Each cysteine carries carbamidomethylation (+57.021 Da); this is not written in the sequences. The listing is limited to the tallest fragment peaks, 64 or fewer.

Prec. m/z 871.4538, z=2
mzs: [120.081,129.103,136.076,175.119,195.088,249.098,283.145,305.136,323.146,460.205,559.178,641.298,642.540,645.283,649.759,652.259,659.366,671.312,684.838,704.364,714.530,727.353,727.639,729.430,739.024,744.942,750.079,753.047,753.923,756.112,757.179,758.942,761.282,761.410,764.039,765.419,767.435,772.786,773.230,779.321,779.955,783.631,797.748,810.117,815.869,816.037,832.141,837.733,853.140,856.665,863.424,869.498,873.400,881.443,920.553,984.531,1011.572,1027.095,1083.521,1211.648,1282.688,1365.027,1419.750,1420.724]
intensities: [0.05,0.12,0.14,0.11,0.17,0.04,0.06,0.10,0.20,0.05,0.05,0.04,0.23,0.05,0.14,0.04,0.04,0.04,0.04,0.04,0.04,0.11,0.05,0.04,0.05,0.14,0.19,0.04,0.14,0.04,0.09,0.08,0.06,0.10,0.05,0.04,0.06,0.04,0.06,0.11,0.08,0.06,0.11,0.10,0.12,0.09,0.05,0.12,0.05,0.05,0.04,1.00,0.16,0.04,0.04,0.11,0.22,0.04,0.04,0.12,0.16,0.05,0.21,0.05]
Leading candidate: GHQHANLDPLGLWQR [confident]
Modified residues: none
Molecular formula: C77H116N26O21
Calculated monoisotopic mass: 1740.8808 Da
Explained intensity: 39%
Backbone bonds with an ion: 9 of 14
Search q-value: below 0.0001
Precursor neutral mass: 1740.893 Da
Residues whose order the peaks leave open: G1-H2, P9-L10, G11-Q14
Interpreted peaks:
ion	m/z
y1	175.119
y5	659.366
y7	869.498
y8	984.531
y10	1211.648
y11	1282.688
y12	1419.750
b2	195.088
b3	323.146
b4	460.205
b6	645.283
b8	873.400
b10	1083.521
b3-H2O	305.136

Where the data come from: Proteolysis: trypsin. The spectra come from Q Exactive HF, and fragmentation was by HCD.